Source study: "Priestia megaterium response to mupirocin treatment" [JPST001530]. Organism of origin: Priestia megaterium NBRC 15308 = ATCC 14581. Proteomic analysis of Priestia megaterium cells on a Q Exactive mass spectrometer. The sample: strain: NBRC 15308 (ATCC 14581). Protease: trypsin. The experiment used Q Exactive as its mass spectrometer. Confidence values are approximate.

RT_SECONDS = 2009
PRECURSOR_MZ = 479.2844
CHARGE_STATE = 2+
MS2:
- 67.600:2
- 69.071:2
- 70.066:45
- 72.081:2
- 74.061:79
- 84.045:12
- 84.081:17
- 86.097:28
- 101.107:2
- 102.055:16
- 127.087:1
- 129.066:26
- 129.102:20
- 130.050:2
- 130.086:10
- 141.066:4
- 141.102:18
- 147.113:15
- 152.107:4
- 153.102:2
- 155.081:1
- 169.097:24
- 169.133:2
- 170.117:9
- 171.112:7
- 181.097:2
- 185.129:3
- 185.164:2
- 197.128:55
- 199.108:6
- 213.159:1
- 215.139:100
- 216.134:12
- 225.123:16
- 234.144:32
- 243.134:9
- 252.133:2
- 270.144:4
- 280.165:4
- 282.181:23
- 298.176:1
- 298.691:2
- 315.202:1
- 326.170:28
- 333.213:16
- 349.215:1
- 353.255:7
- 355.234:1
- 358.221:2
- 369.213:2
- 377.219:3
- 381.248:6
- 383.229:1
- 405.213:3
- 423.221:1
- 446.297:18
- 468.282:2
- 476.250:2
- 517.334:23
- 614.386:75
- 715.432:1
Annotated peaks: 147.113 = y1+ +K; 234.144 = y2+ +S; 333.213 = y3+ +V; 446.297 = y4+ +L; 517.334 = y5+ +A; 614.386 = y6+ +P; 715.432 = y7+ +T; 358.221 = y7++; 243.134 = b2+ +EI; 129.102 = y1-H2O+; 130.086 = y1-NH3+; 216.134 = y2-H2O+; 315.202 = y3-H2O+; 298.691 = y6-H2O++; 349.215 = y7-H2O++; 225.123 = b2-H2O+; 326.170 = b3-H2O+; 423.221 = b4-H2O+; 102.055 = a1+; 215.139 = a2+; 141.102 = int(PA-CO); 169.097 = int(PA); 171.112 = int(TP-CO); 181.097 = int(TP-H2O); 185.129 = int(AL); 185.164 = int(LV-CO); 199.108 = int(TP); 213.159 = int(LV); 252.133 = int(TPA-H2O); 270.144 = int(TPA); 282.181 = int(PAL); 381.248 = int(PALV); 383.229 = int(ITPA); 468.282 = int(PALVS); 70.066 = immonium P; 72.081 = immonium V; 74.061 = immonium T; 84.045 = immonium E-H2O; 84.081 = immonium K-NH3; 86.097 = immonium L/I; 101.107 = immonium K
Call: EITPALVSK
Est. probability: 0.99
Other contenders: none
Modifications: none
Chemical formula: C43H76N10O14
Matched intensity: 84%
Bond coverage: 7 of 8
Protein: Large ribosomal subunit protein uL5 (rplE, A0A0B6ANK8)
Residues: 11-19
Order not shown by the fragments: E1-I2